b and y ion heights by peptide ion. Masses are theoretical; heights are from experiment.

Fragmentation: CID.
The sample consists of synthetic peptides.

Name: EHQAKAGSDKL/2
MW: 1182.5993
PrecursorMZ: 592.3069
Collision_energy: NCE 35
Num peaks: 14
260.1969 23 y2
267.1088 19 b2
395.1674 38 b3
459.2562 11 y9 2+
462.2558 23 y4
466.2045 4 b4
519.2773 11 y5
526.7596 100 b10 2+
527.7856 66 y10 2+
665.3365 40 b6
718.4094 17 y7
789.4465 72 y8
917.5051 15 y9
924.4170 40 b9

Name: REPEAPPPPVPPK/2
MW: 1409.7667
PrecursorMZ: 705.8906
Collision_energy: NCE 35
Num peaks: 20
244.1656 8 y2
286.1510 2 b2
341.2183 57 y3
389.1981 4 b7 2+
437.7245 5 b8 2+
486.2509 3 b9 2+
512.2463 7 b4
535.7851 3 b10 2+
583.2834 11 b5
584.3115 7 b11 2+
632.8379 2 b12 2+
634.3923 3 y6
680.3362 3 b6
731.4450 2 y7
777.3890 2 b7
828.4978 6 y8
899.5349 4 y9
1070.5629 100 b10
1125.6302 4 y11
1254.6729 1 y12

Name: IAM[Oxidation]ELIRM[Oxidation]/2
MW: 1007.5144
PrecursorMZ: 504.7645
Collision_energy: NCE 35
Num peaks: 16
166.0532 6 y1
185.1284 8 b2
322.1544 52 y2
332.1638 9 b3
412.7039 100 y6 2+
422.2415 9 b7 2+
435.2384 46 y3
448.2224 22 y7 2+
461.2065 15 b4
548.3225 21 y4
574.2905 27 b5
677.3651 42 y5
687.3746 25 b6
824.4005 28 y6
843.4757 22 b7
895.4376 9 y7

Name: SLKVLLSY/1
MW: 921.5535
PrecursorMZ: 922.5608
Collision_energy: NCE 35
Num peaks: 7
329.2183 3 b3
428.2867 20 b4
541.3708 45 b5
594.3497 3 y5
654.4549 100 b6
722.4447 10 y6
741.4869 71 b7

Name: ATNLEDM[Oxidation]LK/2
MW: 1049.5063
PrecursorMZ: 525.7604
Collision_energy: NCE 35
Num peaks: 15
173.0921 8 b2
260.1969 6 y2
261.6332 6 y4 2+
287.1350 16 b3
382.6966 5 y6 2+
400.2191 28 b4
407.2323 14 y3
439.7180 64 y7 2+
490.2419 38 y8 2+
644.2886 16 b6
651.3018 100 y5
764.3859 38 y6
791.3240 5 b7
878.4288 53 y7
904.4081 11 b8

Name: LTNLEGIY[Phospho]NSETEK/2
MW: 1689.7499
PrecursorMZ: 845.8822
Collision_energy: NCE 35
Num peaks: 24
329.1819 5 b3
377.2031 5 y3
442.2660 6 b4
506.2457 3 y4
571.3086 15 b5
593.2777 8 y5
625.2529 2 y10 2+
628.3301 3 b6
681.7949 2 y11 2+
707.3206 11 y6
738.8163 11 y12 2+
741.4141 9 b7
789.3401 2 y13 2+
950.3503 55 y7
984.4438 3 b8
1063.4343 10 y8
1098.4867 2 b9
1120.4558 100 y9
1185.5188 2 b10
1249.4984 19 y10
1314.5613 3 b11
1362.5825 8 y11
1476.6254 2 y12
1544.6516 2 b13

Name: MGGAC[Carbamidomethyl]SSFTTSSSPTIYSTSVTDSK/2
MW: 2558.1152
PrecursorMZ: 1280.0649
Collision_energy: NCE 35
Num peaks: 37
450.2195 10 y4
477.1584 2 b5
549.2878 5 y5
636.3199 12 y6
651.2225 2 b7
736.8594 2 y14 2+
737.3676 9 y7
780.3754 5 y15 2+
798.2909 6 b8
824.3996 40 y8
881.4231 7 y17 2+
899.3386 5 b9
987.4630 100 y9
1000.3863 5 b10
1041.9893 1 y20 2+
1087.4183 5 b11
1100.5470 15 y10
1122.0046 6 y21 2+
1157.5232 4 y22 2+
1174.4503 6 b12
1186.0339 4 y23 2+
1201.5947 5 y11
1214.5447 2 y24 2+
1261.4824 29 b13
1298.6475 100 y12
1385.6794 55 y13
1459.5828 4 b15
1472.7115 45 y14
1559.7435 62 y15
1572.6669 27 b16
1660.7913 40 y16
1735.7302 16 b17
1761.8389 46 y17
1822.7622 4 b18
1908.9073 15 y18
1923.8099 6 b19
1995.9393 10 y19

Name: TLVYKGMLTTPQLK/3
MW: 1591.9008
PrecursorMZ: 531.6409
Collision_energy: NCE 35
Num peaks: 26
215.1390 13 b2
260.1969 1 y2
314.2074 3 b3
331.6972 5 b6 2+
344.2054 1 y6 2+
400.7475 1 y7 2+
453.7595 5 b8 2+
466.2677 1 y8 2+
477.2708 2 b4
485.3082 8 y4
494.7784 3 y9 2+
504.2834 8 b9 2+
554.8072 2 b10 2+
558.8259 2 y10 2+
586.3559 5 y5
603.3336 1 b11 2+
640.3575 24 y11 2+
662.3872 1 b6
667.3629 2 b12 2+
687.4036 7 y6
689.8918 100 y12 2+
723.9049 3 b13 2+
746.4338 3 y13 2+
793.4277 2 b7
800.4876 1 y7
906.5117 2 b8

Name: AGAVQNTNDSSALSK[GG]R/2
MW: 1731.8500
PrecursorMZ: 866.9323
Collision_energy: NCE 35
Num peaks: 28
299.1714 11 b4
417.2568 18 y2
427.2299 12 b5
504.2889 100 y3
541.2729 8 b6
546.2756 1 y9 2+
617.3729 48 y4
642.3206 9 b7
653.8209 6 y11 2+
688.4100 35 y5
717.8502 23 y12 2+
756.3635 6 b8
767.3844 39 y13 2+
775.4421 36 y6
802.9030 14 y14 2+
831.4137 9 y15 2+
862.4741 6 y7
958.4225 5 b10
977.5010 35 y8
1045.4545 4 b11
1091.5439 63 y9
1116.4916 7 b12
1192.5917 54 y10
1229.5757 15 b13
1306.6345 76 y11
1316.6077 3 b14
1434.6931 26 y12
1558.7456 11 b15

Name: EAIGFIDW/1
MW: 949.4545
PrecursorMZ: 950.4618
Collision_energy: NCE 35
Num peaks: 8
320.1241 8 y2
433.2082 34 y3
518.2609 86 b5
580.2766 7 y4
631.3450 98 b6
637.2980 21 y5
746.3719 100 b7
750.3821 74 y6

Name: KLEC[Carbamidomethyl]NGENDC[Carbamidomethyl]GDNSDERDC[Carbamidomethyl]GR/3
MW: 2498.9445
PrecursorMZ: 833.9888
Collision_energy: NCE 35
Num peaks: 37
242.1863 3 b2
332.1532 19 y5 2+
371.2289 5 b3
392.1711 33 y3
396.6745 39 y6 2+
416.1869 3 b7 2+
497.7040 4 y8 2+
507.1980 5 y4
554.7255 83 y9 2+
610.7372 4 b10 2+
612.2389 1 y10 2+
640.7496 10 y11 2+
645.3025 3 b5
663.2991 3 y5
702.3239 5 b6
720.7650 100 y12 2+
753.7828 8 b13 2+
778.2784 3 y13 2+
792.3417 26 y6
797.2988 5 b14 2+
899.8212 11 y15 2+
919.3336 2 b16 2+
928.3319 20 y16 2+
985.3534 14 y17 2+
997.3842 3 b17 2+
1054.8976 50 b18 2+
1060.4364 35 b9
1065.3688 24 y18 2+
1108.4436 9 y9
1129.8900 53 y19 2+
1134.9130 4 b19 2+
1163.4237 4 b20 2+
1186.4320 65 y20 2+
1392.5155 17 b12
1440.5227 2 y12
1708.6173 10 b15
1837.6599 2 b16

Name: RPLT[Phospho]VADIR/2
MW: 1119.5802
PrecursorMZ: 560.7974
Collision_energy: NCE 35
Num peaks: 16
175.1190 6 y1
254.1611 18 b2
287.1714 1 y5 2+
288.2030 100 y2
367.2452 2 b3
377.6784 1 y6 2+
403.2299 2 y3
434.2204 1 y7 2+
474.2671 3 y4
548.2592 3 b4
573.3355 7 y5
718.3647 4 b6
754.3495 5 y6
833.3917 49 b7
867.4335 9 y7
946.4758 1 b8

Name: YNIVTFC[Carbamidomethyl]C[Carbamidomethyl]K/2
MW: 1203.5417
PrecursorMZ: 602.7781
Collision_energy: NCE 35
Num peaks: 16
278.1135 77 b2
307.1435 5 y2
358.1487 3 y5 2+
391.1976 40 b3
464.2250 1 y7 2+
467.1741 11 y3
490.2660 27 b4
521.2465 7 y8 2+
591.3137 6 b5
614.2425 25 y4
715.2902 100 y5
738.3821 5 b6
814.3586 88 y6
898.4128 4 b7
927.4427 54 y7
1058.4434 8 b8

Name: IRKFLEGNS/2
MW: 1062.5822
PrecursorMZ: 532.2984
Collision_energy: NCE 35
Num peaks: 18
220.0928 5 y2
270.1924 53 b2
277.1143 8 y3
329.7236 2 b5 2+
394.2449 15 b6 2+
398.2874 16 b3
406.1569 11 y4
422.7556 18 b7 2+
475.7563 12 y8 2+
479.7771 40 b8 2+
519.2409 7 y5
545.3558 13 b4
658.4399 43 b5
666.3093 4 y6
787.4825 59 b6
794.4043 100 y7
844.5040 21 b7
958.5469 3 b8